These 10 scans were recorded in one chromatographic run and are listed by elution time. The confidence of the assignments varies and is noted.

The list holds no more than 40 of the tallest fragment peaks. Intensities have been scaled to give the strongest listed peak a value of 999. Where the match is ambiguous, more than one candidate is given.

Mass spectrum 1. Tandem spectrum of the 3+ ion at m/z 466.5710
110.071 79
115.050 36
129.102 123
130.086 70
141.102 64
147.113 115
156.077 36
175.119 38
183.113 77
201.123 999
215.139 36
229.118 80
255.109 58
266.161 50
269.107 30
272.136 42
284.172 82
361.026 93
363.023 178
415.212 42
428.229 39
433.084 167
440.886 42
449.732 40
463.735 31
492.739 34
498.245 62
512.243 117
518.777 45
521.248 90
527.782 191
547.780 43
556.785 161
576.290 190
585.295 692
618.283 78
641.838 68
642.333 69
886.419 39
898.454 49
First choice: DLDRPGSK[GG]MHK - very strong
Matched peaks:
m/z 201.123: a2
m/z 585.295: y9++
m/z 527.782: y8++
m/z 576.290: y9-H2O++
m/z 129.102: y1-H2O
m/z 147.113: y1
m/z 284.172: y2
m/z 229.118: b2
m/z 110.071: immonium H
m/z 130.086: y1-NH3
m/z 642.333: y10++ iso1
m/z 641.838: y10++
m/z 266.161: y2-H2O
m/z 898.454: y7
m/z 518.777: y8-H2O++
m/z 415.212: y3
m/z 272.136: int(DR)
m/z 449.732: y7++
m/z 428.229: y10+++
m/z 269.107: int(MH)

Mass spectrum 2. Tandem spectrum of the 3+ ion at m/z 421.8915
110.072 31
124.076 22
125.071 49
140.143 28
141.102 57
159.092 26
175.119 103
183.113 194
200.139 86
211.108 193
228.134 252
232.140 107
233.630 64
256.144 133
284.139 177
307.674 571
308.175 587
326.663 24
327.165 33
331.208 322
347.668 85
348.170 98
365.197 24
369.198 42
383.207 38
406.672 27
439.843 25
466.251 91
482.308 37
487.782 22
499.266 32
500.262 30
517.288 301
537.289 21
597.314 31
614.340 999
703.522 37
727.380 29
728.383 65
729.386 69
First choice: HFTLLDAPGHR - strong
Matched peaks:
m/z 175.119: y1
m/z 466.251: y4
m/z 233.630: y4++
m/z 369.198: y3
m/z 383.207: y7++
m/z 499.266: b4
m/z 110.072: immonium H
m/z 727.380: b6
m/z 326.663: y6++
m/z 537.289: y5

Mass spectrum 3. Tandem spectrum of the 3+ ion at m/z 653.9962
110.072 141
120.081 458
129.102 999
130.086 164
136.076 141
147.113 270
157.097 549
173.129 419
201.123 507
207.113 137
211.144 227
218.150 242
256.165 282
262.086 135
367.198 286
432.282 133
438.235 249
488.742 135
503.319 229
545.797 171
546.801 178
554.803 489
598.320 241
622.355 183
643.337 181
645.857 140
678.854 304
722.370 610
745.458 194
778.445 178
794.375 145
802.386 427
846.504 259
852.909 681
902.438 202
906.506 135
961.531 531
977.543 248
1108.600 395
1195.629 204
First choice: GVVTC[Carbamidomethyl]SAGNHAQGVALAGYK - very strong
Matched peaks:
m/z 129.102: a2
m/z 852.909: y17++
m/z 722.370: y15++
m/z 157.097: b2
m/z 201.123: int(VT)
m/z 802.386: y16++
m/z 173.129: int(VT-CO)
m/z 678.854: y14++
m/z 367.198: y3
m/z 256.165: b3
m/z 147.113: y1
m/z 438.235: y4
m/z 977.543: y10
m/z 902.438: y18++
m/z 622.355: y6
m/z 643.337: y13++
m/z 778.445: y8
m/z 130.086: y1-NH3
m/z 110.072: immonium H
m/z 136.076: immonium Y
m/z 262.086: int(TC[Carbamidomethyl])
m/z 906.506: y9

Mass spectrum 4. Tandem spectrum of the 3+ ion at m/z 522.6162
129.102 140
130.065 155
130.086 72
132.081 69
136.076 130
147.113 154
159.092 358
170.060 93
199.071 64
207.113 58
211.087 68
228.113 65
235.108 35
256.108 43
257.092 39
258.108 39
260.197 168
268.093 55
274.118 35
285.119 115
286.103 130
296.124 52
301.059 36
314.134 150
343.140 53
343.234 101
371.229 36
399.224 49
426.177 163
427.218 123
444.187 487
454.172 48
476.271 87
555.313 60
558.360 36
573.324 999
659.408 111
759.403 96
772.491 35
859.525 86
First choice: WSAYAQSLTSKPVK - very strong
Matched peaks:
m/z 159.092: immonium W
m/z 147.113: y1
m/z 129.102: y1-H2O
m/z 136.076: immonium Y
m/z 659.408: y6
m/z 343.234: y3
m/z 859.525: y8
m/z 130.086: y1-NH3
m/z 256.108: b2-H2O
m/z 558.360: y5
m/z 274.118: b2
m/z 772.491: y7

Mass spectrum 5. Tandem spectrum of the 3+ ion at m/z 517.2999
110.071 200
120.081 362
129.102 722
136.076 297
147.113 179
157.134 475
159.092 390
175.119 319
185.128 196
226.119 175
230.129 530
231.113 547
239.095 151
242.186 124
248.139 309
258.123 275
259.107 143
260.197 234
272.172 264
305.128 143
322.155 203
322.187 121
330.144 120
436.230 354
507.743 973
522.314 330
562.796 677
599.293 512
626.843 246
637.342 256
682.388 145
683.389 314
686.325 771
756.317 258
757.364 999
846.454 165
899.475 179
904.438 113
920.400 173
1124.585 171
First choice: ALIKPQYVDHIPR - very strong
Matched peaks:
m/z 562.796: y9++
m/z 157.134: a2
m/z 522.314: y4
m/z 175.119: y1
m/z 683.389: y11++
m/z 136.076: immonium Y
m/z 272.172: y2
m/z 637.342: y5
m/z 626.843: y10++
m/z 110.071: immonium H
m/z 185.128: b2
m/z 899.475: y7
m/z 1124.585: y9
Likely co-fragmented peptide: QFASYNFR, charge 2, m/z 516.75; its peaks: y2 322.187, y3 436.230, y4 599.293, y5 686.325, y6 757.364

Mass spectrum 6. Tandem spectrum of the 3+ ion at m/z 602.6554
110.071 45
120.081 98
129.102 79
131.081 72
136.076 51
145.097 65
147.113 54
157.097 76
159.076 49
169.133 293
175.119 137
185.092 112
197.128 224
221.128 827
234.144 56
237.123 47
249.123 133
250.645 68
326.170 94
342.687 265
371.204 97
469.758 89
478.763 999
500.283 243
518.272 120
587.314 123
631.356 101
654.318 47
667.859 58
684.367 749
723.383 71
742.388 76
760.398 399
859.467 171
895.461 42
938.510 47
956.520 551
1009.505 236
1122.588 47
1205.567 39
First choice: SASLGHTLQGGIPSPLDR - strong
Matched peaks:
m/z 684.367: y6
m/z 342.687: y6++
m/z 500.283: y4
m/z 1009.505: b11
m/z 175.119: y1
m/z 587.314: y5
m/z 326.170: int(PLD)
m/z 131.081: a2
m/z 250.645: y4++
m/z 159.076: b2
m/z 654.318: b7
m/z 1122.588: b12
m/z 110.071: immonium H
m/z 895.461: b9
Likely co-fragmented peptide: TFPVEIFHSK, charge 2, m/z 602.82; its peaks: y1 147.113, y2 234.144, b2 249.123, y3 371.204, y4 518.272, y5 631.356, y6 760.398, y7 859.467, y8 956.520

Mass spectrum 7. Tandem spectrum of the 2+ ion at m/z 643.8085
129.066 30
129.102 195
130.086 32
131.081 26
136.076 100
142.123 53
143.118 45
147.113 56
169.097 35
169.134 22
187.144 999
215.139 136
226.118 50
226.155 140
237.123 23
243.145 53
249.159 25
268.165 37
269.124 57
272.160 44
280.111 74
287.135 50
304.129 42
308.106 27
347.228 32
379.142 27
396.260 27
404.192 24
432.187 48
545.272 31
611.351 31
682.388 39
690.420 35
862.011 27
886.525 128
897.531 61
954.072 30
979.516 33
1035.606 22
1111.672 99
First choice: C[Carbamidomethyl]FAYEGIDAIK - strong
Matched peaks:
m/z 129.102: y1-H2O
m/z 136.076: immonium Y
m/z 280.111: a2
m/z 147.113: y1
m/z 979.516: y9
m/z 130.086: y1-NH3
m/z 308.106: b2
m/z 379.142: b3

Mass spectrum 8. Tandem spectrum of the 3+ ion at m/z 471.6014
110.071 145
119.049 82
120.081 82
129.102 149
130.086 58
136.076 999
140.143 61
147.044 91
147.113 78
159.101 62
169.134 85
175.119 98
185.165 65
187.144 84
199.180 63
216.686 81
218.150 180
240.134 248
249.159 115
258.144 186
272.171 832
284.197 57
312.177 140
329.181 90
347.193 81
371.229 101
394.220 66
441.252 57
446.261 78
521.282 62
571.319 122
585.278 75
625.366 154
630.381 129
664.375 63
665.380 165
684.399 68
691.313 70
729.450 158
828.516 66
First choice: YGLNHVVALVEAK - very strong
Matched peaks:
m/z 136.076: immonium Y
m/z 218.150: y2
m/z 729.450: y7
m/z 625.366: y12++
m/z 129.102: y1-H2O
m/z 110.071: immonium H
m/z 630.381: y6
m/z 329.181: y3-H2O
m/z 347.193: y3
m/z 147.113: y1
m/z 446.261: y4
m/z 585.278: b5
m/z 828.516: y8
m/z 130.086: y1-NH3
m/z 284.197: int(VAL)

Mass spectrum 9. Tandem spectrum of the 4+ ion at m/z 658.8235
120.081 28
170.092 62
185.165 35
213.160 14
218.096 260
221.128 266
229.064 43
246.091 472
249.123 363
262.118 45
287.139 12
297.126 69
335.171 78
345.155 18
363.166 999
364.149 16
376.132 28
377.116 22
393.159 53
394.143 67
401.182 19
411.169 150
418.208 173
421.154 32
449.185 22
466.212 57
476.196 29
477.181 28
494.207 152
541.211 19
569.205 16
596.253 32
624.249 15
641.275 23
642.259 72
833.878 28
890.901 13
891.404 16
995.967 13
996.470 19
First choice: VIGSVGEPINPEAWHWYNDHVGR - weak
Matched peaks:
m/z 185.165: a2
m/z 833.878: y13++
m/z 996.470: y16++ iso1
m/z 891.404: y14++ iso1
m/z 213.160: b2
m/z 995.967: y16++
m/z 890.901: y14++

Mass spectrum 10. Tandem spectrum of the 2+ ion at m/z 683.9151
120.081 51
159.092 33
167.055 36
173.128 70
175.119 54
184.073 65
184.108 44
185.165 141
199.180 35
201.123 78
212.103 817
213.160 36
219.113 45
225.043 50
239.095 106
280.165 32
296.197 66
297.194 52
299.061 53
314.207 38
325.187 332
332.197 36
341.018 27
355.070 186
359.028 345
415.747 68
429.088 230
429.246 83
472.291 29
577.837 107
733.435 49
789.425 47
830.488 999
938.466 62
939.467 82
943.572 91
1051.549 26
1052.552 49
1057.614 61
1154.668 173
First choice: LVPNIPFQALVR - very strong
Matched peaks:
m/z 830.488: y7
m/z 325.187: int(PNI)
m/z 1154.668: y10
m/z 185.165: a2
m/z 577.837: y10++
m/z 943.572: y8
m/z 415.747: y7++
m/z 1057.614: y9
m/z 175.119: y1
m/z 120.081: immonium F
m/z 733.435: y6
m/z 213.160: b2
m/z 472.291: y8++

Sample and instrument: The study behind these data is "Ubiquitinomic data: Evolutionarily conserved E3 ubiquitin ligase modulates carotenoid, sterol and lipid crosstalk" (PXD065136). Sample organism: Phaffia rhodozyma. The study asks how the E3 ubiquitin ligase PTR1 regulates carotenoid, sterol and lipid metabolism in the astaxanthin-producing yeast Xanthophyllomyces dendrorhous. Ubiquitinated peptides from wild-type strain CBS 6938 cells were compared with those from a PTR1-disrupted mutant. Experimental condition: strain: CBS 6938; genotype: wild type; material: cells; time: 12 h culture; extract: K-ε-GG ubiquitin remnant peptide enrichment. Proteolytic enzyme: trypsin. The instrument in this experiment was Q Exactive HF-X; ions were fragmented by HCD.